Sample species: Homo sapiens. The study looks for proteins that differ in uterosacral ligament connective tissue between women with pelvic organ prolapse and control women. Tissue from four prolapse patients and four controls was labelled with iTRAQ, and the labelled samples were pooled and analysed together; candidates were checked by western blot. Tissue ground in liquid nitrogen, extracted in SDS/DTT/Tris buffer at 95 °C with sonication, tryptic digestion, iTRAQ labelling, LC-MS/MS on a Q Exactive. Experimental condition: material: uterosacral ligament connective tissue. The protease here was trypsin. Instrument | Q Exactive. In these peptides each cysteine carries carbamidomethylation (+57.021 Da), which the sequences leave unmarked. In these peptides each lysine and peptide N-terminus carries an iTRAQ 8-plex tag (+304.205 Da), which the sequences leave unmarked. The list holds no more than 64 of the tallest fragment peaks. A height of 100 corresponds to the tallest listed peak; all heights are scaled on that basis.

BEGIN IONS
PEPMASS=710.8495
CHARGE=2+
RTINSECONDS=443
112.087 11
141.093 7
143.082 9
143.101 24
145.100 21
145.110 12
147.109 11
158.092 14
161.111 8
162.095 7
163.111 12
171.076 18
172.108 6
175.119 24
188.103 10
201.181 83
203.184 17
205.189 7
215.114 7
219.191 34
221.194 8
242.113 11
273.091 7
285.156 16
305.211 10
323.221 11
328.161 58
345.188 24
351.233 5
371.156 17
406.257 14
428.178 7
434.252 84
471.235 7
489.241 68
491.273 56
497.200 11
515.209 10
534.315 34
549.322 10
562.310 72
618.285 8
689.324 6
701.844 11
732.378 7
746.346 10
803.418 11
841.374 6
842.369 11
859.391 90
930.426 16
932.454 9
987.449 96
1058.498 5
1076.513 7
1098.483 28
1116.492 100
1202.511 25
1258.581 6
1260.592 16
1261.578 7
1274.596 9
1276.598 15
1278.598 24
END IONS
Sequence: EGAP[Oxidation]GAEGSP[Oxidation]GR, medium, 75%
Observed mass: 1419.684 Da
Identified fragments: 112.087: immonium R-NH3, 143.082: internal P[Oxidation]G-CO, 158.092: y1-NH3, 171.076: internal P[Oxidation]G, 175.119: y1, 215.114: y2-NH3, 242.113: internal GAP[Oxidation], 305.211: whole tag, 328.161: y3-NH3, 345.188: y3, 371.156: internal P[Oxidation]GAE, 406.257: a1, 428.178: internal P[Oxidation]GAEG, 434.252: b1, 471.235: y5-H2O, 489.241: y5, 491.273: b2, 515.209: internal P[Oxidation]GAEGS, 534.315: a3, 562.310: b3, 618.285: y6, 689.324: y7, 701.844: precursor-H2O²⁺, 732.378: b5, 746.346: y8, 803.418: b6, 841.374: y9-H2O, 842.369: y9-NH3, 859.391: y9, 930.426: y10, 932.454: b7, 987.449: y11, 1058.498: b9-H2O, 1076.513: b9